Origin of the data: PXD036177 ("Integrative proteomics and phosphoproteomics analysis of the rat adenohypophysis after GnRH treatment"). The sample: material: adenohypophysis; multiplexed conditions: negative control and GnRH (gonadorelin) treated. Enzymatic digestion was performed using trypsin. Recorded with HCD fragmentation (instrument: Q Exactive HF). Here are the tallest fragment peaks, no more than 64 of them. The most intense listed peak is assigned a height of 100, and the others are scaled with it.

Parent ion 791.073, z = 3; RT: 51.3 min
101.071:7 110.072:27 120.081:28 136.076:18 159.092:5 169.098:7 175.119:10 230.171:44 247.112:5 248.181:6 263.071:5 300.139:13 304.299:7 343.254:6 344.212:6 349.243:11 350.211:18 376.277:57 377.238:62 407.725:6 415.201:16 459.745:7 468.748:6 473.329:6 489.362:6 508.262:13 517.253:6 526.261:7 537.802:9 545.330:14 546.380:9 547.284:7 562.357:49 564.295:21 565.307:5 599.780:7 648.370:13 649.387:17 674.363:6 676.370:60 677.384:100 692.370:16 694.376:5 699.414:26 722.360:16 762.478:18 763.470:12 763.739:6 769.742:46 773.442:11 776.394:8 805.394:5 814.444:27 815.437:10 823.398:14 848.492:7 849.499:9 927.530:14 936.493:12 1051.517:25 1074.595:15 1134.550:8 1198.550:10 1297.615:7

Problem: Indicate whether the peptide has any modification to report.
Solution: Yes, it carries a TMT 6/10/11-plex tag on the N-terminus, oxidation on M8 and a TMT 6/10/11-plex tag on K15.

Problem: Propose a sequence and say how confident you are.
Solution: [+229.1629]-YDVDTLDM[+15.9949]VFLDHWK[+229.1629]
Assignment confidence: 0.99

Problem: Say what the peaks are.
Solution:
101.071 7 ?
110.072 27 imm. H
120.081 28 imm. F
136.076 18 imm. Y
159.092 5 imm. W
169.098 7 ?
175.119 10 ?
230.171 44 intact tag
247.112 5 ?
248.181 6 ?
263.071 5 ?
300.139 13 ?
304.299 7 ?
343.254 6 ?
344.212 6 ?
349.243 11 ?
350.211 18 y3++
376.277 57 y1+
377.238 62 ?
407.725 6 y4++
415.201 16 ?
459.745 7 ?
468.748 6 ?
473.329 6 ?
489.362 6 ?
508.262 13 b2+
517.253 6 ?
526.261 7 ?
537.802 9 y6++
545.330 14 y2-NH3+
546.380 9 ?
547.284 7 ?
562.357 49 y2+
564.295 21 ?
565.307 5 ?
599.780 7 ?
648.370 13 ?
649.387 17 ?
674.363 6 ?
676.370 60 ?
677.384 100 ?
692.370 16 ?
694.376 5 ?
699.414 26 y3+
722.360 16 b4+
762.478 18 ?
763.470 12 ?
763.739 6 ?
769.742 46 precursor-CH4SO+++
773.442 11 ?
776.394 8 ?
805.394 5 b5-H2O+
814.444 27 y4+
815.437 10 ?
823.398 14 b5+
848.492 7 ?
849.499 9 ?
927.530 14 y5+
936.493 12 b6+
1051.517 25 b7+
1074.595 15 y6+
1134.550 8 b8-CH4SO+
1198.550 10 b8+
1297.615 7 b9+

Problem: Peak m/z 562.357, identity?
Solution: That's y2+ at m/z 562.357, in other words the last 2 residues (WK), charge 1+.

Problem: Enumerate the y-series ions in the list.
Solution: y1, y2, y3, y4, y5 and y6.

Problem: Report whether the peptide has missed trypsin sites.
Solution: The peptide contains none.

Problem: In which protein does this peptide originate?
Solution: Catechol O-methyltransferase (Comt, P22734), residues 173 to 187.